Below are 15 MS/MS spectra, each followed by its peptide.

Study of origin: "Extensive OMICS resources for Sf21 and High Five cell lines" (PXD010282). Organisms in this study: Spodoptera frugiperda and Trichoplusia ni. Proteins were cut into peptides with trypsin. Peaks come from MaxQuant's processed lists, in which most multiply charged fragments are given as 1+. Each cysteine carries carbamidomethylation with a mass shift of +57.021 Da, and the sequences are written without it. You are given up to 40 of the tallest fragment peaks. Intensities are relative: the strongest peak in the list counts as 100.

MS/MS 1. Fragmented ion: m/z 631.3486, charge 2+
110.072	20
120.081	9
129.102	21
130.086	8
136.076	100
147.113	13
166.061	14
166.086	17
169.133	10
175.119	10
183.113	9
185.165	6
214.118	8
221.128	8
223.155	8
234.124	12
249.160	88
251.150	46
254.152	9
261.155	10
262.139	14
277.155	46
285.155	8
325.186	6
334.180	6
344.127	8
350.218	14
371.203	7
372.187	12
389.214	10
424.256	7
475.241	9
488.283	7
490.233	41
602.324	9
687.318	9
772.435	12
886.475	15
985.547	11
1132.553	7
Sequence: YLVNGLNVQNK
How sure: 99%
Interpreted peaks: y1 147.113; y2 261.155; y3 389.214; y4 488.283; y5 602.324; y7 772.435; y8 886.475; y9 985.547; b2 277.155; y1-H2O 129.102; y1-NH3 130.086; y3-H2O 371.203; y3-NH3 372.187; a2 249.160; internal VN 214.118; internal NGL 285.155; Y immonium 136.076

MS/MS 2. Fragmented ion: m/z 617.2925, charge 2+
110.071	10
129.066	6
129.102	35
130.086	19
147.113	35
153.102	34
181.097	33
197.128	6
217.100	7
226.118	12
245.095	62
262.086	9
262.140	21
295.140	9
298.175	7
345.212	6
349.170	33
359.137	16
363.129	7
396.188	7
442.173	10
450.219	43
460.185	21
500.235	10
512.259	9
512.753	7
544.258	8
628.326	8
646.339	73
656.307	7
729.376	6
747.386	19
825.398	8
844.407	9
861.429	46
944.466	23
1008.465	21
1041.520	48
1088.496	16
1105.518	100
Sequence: GAPM[+15.9949]NTPVTSDK
How sure: 99%
Interpreted peaks: y1 147.113; y2 262.140; y3 349.170; y4 450.219; y6 646.339; y7 747.386; y8 861.429; y9 1008.465; y10 1105.518; b2 129.066; b3 226.118; y1-H2O 129.102; y1-NH3 130.086; y6-H2O 628.326; y7-H2O 729.376; y8-NH3 844.407; y9-CH4SO 944.466; y10-CH4SO 1041.520; y10-NH3 1088.496; y10-H2O++ 544.258; internal PV 197.128; internal PM[+15.9949]-CO 217.100; internal PM[+15.9949] 245.095; internal M[+15.9949]N 262.086; internal TPV 298.175; internal PM[+15.9949]N 359.137; internal PM[+15.9949]NT 460.185; internal PVTSD 500.235; internal PM[+15.9949]NTPV 656.307

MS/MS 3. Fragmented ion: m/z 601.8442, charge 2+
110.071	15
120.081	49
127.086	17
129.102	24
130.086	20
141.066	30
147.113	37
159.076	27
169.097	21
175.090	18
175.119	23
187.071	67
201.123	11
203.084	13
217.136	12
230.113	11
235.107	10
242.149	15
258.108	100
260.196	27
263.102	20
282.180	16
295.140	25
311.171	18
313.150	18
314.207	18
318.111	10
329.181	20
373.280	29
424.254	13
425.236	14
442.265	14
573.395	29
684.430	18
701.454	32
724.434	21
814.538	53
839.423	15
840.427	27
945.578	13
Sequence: ADAMLQSILLK
How sure: 99%
Interpreted peaks: y1 147.113; y2 260.196; y3 373.280; y5 573.395; y6 701.454; y7 814.538; y8 945.578; b2 187.071; b3 258.108; y1-H2O 129.102; y1-NH3 130.086; y6-NH3 684.430; a2 159.076; a3 230.113; internal AM-CO 175.090; internal SI 201.123; internal AM 203.084; internal LQ 242.149; internal LQS-H2O 311.171; internal SIL 314.207; internal DAM 318.111; internal LQS 329.181; internal LQSI 442.265

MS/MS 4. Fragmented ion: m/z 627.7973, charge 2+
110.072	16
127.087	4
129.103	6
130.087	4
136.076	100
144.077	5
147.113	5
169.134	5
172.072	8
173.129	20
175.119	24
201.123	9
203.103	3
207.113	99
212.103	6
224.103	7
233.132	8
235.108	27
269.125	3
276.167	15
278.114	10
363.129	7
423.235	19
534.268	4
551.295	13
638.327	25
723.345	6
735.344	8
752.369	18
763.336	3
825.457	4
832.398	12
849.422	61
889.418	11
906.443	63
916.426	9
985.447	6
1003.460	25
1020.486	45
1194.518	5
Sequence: AYNGPNSQFTR
How sure: 99%
Interpreted peaks: y1 175.119; y2 276.167; y3 423.235; y4 551.295; y5 638.327; y6 752.369; y7 849.422; y8 906.443; y9 1020.486; b2 235.108; y4-NH3 534.268; y6-NH3 735.344; y7-NH3 832.398; y8-NH3 889.418; y9-NH3 1003.460; a2 207.113; internal NG-CO 144.077; internal NG 172.072; internal PN 212.103; internal NGP 269.125; internal YN 278.114; Y immonium 136.076

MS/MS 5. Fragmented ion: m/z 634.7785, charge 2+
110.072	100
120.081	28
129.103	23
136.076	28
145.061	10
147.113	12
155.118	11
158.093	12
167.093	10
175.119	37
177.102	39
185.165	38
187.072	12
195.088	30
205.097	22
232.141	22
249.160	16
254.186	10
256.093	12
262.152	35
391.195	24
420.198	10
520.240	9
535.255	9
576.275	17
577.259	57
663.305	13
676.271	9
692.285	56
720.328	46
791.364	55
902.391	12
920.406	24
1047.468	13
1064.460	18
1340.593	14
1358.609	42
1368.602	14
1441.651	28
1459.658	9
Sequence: GFGSEAGSGGASER
How sure: 99%
Interpreted peaks: y1 175.119; y3 391.195; y6 576.275; y7 663.305; y8 720.328; y9 791.364; y10 920.406; y12 1064.460; b2 205.097; y1-NH3 158.093; y10-H2O 902.391; a2 177.102; F immonium 120.081

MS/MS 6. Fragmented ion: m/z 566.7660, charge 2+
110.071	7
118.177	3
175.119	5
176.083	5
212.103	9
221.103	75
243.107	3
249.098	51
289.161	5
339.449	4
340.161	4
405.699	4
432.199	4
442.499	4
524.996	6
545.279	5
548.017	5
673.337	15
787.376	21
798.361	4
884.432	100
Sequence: [-17.0265]-QHPNQQQNR
How sure: 99%
Interpreted peaks: y1 175.119; y2 289.161; y4 545.279; y5 673.337; y6 787.376; y7 884.432; b2 249.098; a2 221.103; internal PN 212.103; internal NQ 243.107; internal PNQ 340.161; H immonium 110.071

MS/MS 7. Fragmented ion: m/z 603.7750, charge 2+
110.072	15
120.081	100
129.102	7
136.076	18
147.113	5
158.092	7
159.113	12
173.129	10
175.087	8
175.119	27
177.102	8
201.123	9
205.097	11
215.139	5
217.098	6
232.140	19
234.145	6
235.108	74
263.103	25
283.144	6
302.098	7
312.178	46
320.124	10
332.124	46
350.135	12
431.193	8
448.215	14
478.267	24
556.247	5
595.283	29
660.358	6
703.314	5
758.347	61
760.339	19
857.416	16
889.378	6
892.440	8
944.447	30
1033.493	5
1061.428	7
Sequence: DFSVYFSEGR
How sure: 99%
Interpreted peaks: y1 175.119; y2 232.140; y4 448.215; y5 595.283; y6 758.347; y7 857.416; y8 944.447; b2 263.103; b3 350.135; y1-NH3 158.092; b3-H2O 332.124; b4-H2O 431.193; a2 235.108; F immonium 120.081; Y immonium 136.076

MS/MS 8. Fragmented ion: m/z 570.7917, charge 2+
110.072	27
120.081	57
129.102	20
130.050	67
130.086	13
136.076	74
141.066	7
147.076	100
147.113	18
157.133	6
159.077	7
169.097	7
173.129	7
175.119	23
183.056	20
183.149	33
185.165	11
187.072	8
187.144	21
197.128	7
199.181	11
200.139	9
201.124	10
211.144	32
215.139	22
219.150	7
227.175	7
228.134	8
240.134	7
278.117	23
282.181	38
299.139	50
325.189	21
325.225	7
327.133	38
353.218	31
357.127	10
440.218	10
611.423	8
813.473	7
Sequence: YYIAPIAAMQ
How sure: 90%
Interpreted peaks: y1 147.076; y2 278.117; b2 327.133; b3 440.218; y1-NH3 130.050; a2 299.139; internal AP 169.097; internal PI-CO 183.149; internal PI 211.144; internal IAP 282.181; internal APIA 353.218; Y immonium 136.076

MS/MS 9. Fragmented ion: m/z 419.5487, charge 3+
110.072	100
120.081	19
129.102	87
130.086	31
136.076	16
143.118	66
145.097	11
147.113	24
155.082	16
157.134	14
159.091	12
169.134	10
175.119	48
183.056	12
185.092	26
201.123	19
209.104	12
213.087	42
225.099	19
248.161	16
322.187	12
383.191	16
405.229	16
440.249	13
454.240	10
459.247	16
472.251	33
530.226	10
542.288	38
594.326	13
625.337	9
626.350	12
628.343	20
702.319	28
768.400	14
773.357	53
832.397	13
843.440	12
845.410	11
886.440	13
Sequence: VPDLGM[+15.9949]GVSHTK
How sure: 90%
Interpreted peaks: y1 147.113; y2 248.161; y4 472.251; y6 628.343; y8 832.397; y1-H2O 129.102; y1-NH3 130.086; y4-H2O 454.240; y8-CH4SO 768.400; a2 169.134; internal PDLG 383.191; internal PDLGM[+15.9949] 530.226; H immonium 110.072

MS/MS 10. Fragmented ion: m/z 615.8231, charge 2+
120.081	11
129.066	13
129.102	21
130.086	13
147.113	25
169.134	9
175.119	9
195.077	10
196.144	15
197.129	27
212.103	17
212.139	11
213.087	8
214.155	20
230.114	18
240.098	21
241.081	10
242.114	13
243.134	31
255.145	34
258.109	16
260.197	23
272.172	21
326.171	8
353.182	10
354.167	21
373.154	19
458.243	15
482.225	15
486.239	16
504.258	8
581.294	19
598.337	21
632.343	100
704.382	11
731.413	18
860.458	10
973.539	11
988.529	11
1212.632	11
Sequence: QELEVPGSMLK
How sure: 99%
Interpreted peaks: y1 147.113; y2 260.197; y6 632.343; y7 731.413; y8 860.458; y9 973.539; b2 258.109; y1-H2O 129.102; y1-NH3 130.086; b2-H2O 240.098; b2-NH3 241.081; b3-H2O 353.182; b3-NH3 354.167; b4-H2O 482.225; b5-H2O 581.294; a2 230.114; internal VP-CO 169.134; internal VP 197.129; internal PGS 242.114; internal EL 243.134; internal EVP 326.171; internal PGSM 373.154; internal PGSML 486.239

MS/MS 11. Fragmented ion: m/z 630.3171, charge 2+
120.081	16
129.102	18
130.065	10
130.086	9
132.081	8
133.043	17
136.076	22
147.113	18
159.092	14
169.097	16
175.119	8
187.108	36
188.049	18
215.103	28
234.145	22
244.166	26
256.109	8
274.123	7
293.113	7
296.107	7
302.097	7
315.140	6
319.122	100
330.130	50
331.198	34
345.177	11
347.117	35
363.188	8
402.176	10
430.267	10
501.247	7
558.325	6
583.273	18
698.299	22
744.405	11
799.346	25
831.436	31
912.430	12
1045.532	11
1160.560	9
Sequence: VDDVSWQVSPK
How sure: 99%
Interpreted peaks: y1 147.113; y2 244.166; y3 331.198; y4 430.267; y5 558.325; y6 744.405; y7 831.436; y9 1045.532; y10 1160.560; b2 215.103; b3 330.130; y1-H2O 129.102; y1-NH3 130.086; a2 187.108; internal SWQ 402.176; internal VSWQ 501.247; W immonium 159.092

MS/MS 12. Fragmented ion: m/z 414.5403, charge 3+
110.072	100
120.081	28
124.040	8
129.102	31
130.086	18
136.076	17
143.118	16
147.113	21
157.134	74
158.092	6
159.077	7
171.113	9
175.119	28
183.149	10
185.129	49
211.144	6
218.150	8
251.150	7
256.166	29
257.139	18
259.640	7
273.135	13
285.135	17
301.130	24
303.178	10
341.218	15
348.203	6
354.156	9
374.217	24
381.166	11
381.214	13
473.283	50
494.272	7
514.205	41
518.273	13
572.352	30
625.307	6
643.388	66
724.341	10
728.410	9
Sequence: HFNDPLHYAK
How sure: 99%
Interpreted peaks: y1 147.113; y2 218.150; y3 381.214; y4 518.273; y4++ 259.640; y6 728.410; b2 285.135; b4 514.205; b6 724.341; y1-H2O 129.102; y1-NH3 130.086; b3-H2O 381.166; a2 257.139; internal PLH 348.203; H immonium 110.072; F immonium 120.081; Y immonium 136.076

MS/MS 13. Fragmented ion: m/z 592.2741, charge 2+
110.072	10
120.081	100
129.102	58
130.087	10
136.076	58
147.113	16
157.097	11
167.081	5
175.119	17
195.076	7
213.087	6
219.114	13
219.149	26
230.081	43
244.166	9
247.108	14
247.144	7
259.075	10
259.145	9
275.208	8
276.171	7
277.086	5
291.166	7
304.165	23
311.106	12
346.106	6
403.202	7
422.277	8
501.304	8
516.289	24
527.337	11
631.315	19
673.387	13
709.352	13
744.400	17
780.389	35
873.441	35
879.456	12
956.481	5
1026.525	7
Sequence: YM[+15.9949]ELDINNR
How sure: 99%
Interpreted peaks: y1 175.119; y3 403.202; y4 516.289; y5 631.315; y6 744.400; y7 873.441; b2 311.106; y8-CH4SO 956.481; b2-CH4SO 247.108; Y immonium 136.076

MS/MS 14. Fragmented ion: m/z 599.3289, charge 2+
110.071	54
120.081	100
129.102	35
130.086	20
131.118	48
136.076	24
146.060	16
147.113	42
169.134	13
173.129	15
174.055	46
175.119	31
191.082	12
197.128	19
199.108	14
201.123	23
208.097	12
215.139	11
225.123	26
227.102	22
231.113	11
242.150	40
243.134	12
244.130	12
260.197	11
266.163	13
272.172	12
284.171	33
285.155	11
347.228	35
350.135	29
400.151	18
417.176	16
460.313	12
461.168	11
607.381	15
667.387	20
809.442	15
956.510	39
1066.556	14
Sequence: IQFSDFISLK
How sure: 99%
Interpreted peaks: y1 147.113; y2 260.197; y3 347.228; y4 460.313; y5 607.381; y7 809.442; y8 956.510; b2 242.150; y1-H2O 129.102; y1-NH3 130.086; y9-H2O 1066.556; b2-NH3 225.123; internal FSD 350.135; F immonium 120.081

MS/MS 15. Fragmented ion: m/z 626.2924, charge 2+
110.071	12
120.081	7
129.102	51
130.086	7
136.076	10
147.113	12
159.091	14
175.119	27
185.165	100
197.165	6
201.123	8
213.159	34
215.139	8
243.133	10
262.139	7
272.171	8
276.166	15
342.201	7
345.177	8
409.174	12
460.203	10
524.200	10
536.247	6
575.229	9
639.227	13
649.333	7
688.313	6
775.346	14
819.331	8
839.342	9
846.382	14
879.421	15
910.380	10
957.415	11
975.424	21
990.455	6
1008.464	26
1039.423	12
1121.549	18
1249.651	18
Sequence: VIEASLDDM[+15.9949]DK
How sure: 99%
Interpreted peaks: y1 147.113; y2 262.139; y3 409.174; y4 524.200; y5 639.227; y7 839.342; y8 910.380; y9 1039.423; b2 213.159; b3 342.201; y1-H2O 129.102; y1-NH3 130.086; y3-CH4SO 345.177; y4-CH4SO 460.203; y5-CH4SO 575.229; y6-CH4SO 688.313; y7-CH4SO 775.346; y8-CH4SO 846.382; y9-CH4SO 975.424; a2 185.165